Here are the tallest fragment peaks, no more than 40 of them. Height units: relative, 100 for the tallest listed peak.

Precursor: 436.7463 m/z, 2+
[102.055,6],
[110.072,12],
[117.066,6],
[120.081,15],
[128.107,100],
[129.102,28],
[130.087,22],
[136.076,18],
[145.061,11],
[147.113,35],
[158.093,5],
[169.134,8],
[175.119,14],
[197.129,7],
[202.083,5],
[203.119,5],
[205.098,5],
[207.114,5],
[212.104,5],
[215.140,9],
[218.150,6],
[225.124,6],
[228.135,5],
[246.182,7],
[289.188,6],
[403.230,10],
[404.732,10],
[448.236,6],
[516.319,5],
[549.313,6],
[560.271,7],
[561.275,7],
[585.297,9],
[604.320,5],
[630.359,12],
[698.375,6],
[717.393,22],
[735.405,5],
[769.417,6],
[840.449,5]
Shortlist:
- [+42.0106]-LSNINAAK: 90%
PTMs: acetylation on the N-terminus | Elemental formula: C37H65N11O13 | Monoisotopic mass: 871.4763 Da | Precursor mass error: +2.0 ppm | Matched intensity: 57% | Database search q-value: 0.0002 | Organism: Bombyx mori | Order not fixed by the main ion series: none
Fragment assignments:
| m/z | ion |
|---|---|
| 147.11 | y1 |
| 218.15 | y2 |
| 289.19 | y3 |
| 403.23 | y4 |
| 516.32 | y5 |
| 630.36 | y6 |
| 717.39 | y7 |
| 129.10 | y1-H2O |
| 130.09 | y1-NH3 |
| 225.12 | b2-H2O |
| 128.11 | a1 |
| 215.14 | a2 |
| 202.08 | int. SN |
| 228.14 | int. NI |

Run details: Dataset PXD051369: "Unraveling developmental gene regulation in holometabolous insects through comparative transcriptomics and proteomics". Organism of origin: Bombyx mori. Sample conditions: material: whole animal; time: pupa, day 3 post-pupation; stage: pupa. Proteins were proteolysed with trypsin. Which instrument and fragmentation? Orbitrap Exploris 480 and HCD.